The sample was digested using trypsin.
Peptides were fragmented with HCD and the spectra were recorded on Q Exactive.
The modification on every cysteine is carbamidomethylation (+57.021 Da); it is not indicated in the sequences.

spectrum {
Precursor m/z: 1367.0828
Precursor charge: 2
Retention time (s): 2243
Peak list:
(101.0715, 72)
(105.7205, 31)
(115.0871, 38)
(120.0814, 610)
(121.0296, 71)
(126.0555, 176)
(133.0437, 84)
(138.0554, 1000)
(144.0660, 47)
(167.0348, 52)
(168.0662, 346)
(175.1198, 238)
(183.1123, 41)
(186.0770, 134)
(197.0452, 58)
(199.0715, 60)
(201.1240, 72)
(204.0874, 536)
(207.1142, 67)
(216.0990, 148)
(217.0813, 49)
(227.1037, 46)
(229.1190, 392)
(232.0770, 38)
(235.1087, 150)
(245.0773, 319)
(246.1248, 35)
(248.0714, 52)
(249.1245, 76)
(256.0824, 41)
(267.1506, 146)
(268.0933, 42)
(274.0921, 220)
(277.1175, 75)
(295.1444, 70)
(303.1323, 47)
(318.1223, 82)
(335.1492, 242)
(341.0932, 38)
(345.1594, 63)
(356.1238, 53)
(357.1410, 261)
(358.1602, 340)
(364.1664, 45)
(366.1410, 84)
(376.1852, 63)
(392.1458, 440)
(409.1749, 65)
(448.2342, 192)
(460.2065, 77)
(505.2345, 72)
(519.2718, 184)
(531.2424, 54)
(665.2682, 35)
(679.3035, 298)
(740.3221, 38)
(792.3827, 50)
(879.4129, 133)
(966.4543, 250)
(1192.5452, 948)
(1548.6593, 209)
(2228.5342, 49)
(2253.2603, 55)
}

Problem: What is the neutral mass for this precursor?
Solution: In daltons, 2732.151, from (m/z − 1.00728) × 2.

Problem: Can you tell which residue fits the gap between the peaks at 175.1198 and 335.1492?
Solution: The observed gap, 160.0294, agrees with the residue mass of cysteine (C) with carbamidomethylation, 160.0306.

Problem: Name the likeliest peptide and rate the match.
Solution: LDEFFSQSCAPGSDPESSLCALCR
Probability correct: 0.99
Other candidates: n/a

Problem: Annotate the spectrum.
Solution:
175.1198 → y1
335.1492 → y2
448.2342 → y3
519.2718 → y4
679.3035 → y5
792.3827 → y6
879.4129 → y7
966.4543 → y8
1192.5452 → y10
1548.6593 → y14
229.1190 → b2
358.1602 → b3
505.2345 → b4
318.1223 → y2-NH3
201.1240 → a2
199.0715 → internal ES-H2O
207.1142 → internal FS-CO
216.0990 → internal SQ
217.0813 → internal ES
227.1037 → internal PE
232.0770 → internal CA
235.1087 → internal FS
245.0773 → internal DE
248.0714 → internal SC
249.1245 → internal EF-CO
267.1506 → internal FF-CO
277.1175 → internal EF
295.1444 → internal FF
303.1323 → internal SQS
345.1594 → internal LCA
357.1410 → internal PGSD
392.1458 → internal DEF
101.0715 → Imm-Q
120.0814 → Imm-F
133.0437 → Imm-C(cam)

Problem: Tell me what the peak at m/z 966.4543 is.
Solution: The peak at m/z 966.4543 belongs to y8, i.e. the last 8 residues (SSLCALCR), charge 1+.

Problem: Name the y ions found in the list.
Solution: y1, y2, y3, y4, y5, y6, y7, y8, y10 and y14.

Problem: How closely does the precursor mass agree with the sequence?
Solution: By calculation the m/z is 1367.0831, which means an error of -0.2 ppm.

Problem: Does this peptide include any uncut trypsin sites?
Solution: Missed cleavages: none.